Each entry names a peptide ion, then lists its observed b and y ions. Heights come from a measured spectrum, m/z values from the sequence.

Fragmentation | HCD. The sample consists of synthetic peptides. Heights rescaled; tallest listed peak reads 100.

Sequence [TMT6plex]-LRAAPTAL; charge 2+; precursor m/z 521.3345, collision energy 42
132.102 (int. 85) (y1)
203.139 (int. 51) (y2)
304.187 (int. 7) (y3)
321.218 (int. 49) (b4(2+))
343.254 (int. 20) (b1)
369.745 (int. 59) (b5(2+))
401.239 (int. 34) (y4)
420.269 (int. 100) (b6(2+))
455.787 (int. 39) (b7(2+))
472.277 (int. 5) (y5)
570.393 (int. 12) (b3)
641.430 (int. 27) (b4)
699.415 (int. 10) (y7)
738.482 (int. 2) (b5)
839.530 (int. 27) (b6)
910.567 (int. 5) (b7)

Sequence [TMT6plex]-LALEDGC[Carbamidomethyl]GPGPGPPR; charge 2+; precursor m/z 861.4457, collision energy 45
175.119 (int. 26) (y1)
272.172 (int. 10) (y2)
343.254 (int. 100) (b1)
369.224 (int. 23) (y3)
414.291 (int. 88) (b2)
426.246 (int. 6) (y4)
523.299 (int. 22) (y5)
527.375 (int. 36) (b3)
580.320 (int. 5) (y6)
656.418 (int. 22) (b4)
677.373 (int. 18) (y7)
734.394 (int. 15) (y8)
771.445 (int. 29) (b5)
828.466 (int. 12) (b6)
894.425 (int. 3) (y9)
951.447 (int. 58) (y10)
988.497 (int. 10) (b7)
1045.519 (int. 18) (b8)
1066.474 (int. 8) (y11)
1142.571 (int. 2) (b9)
1195.516 (int. 3) (y12)
1199.593 (int. 5) (b10)
1308.600 (int. 3) (y13)
1379.637 (int. 4) (y14)

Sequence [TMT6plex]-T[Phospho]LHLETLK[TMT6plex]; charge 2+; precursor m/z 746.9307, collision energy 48
376.276 (int. 100) (y1)
411.184 (int. 16) (b1)
489.360 (int. 32) (y2)
590.407 (int. 33) (y3)
719.450 (int. 28) (y4)
832.534 (int. 16) (y5)
969.593 (int. 4) (y6)

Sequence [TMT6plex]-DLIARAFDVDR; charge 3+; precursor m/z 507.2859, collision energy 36
175.119 (int. 99) (y1)
290.146 (int. 3) (y2)
345.197 (int. 26) (b1)
389.214 (int. 56) (y3)
399.755 (int. 16) (b5(2+))
435.274 (int. 3) (b6(2+))
439.728 (int. 2) (y7(2+))
458.281 (int. 39) (b2)
475.246 (int. 3) (y8(2+))
504.241 (int. 18) (y4)
508.808 (int. 6) (b7(2+))
531.788 (int. 4) (y9(2+))
566.322 (int. 100) (b8(2+))
571.365 (int. 34) (b3)
588.330 (int. 27) (y10(2+))
615.856 (int. 9) (b9(2+))
642.402 (int. 14) (b4)
651.310 (int. 16) (y5)
673.369 (int. 65) (b10(2+))
722.347 (int. 27) (y6)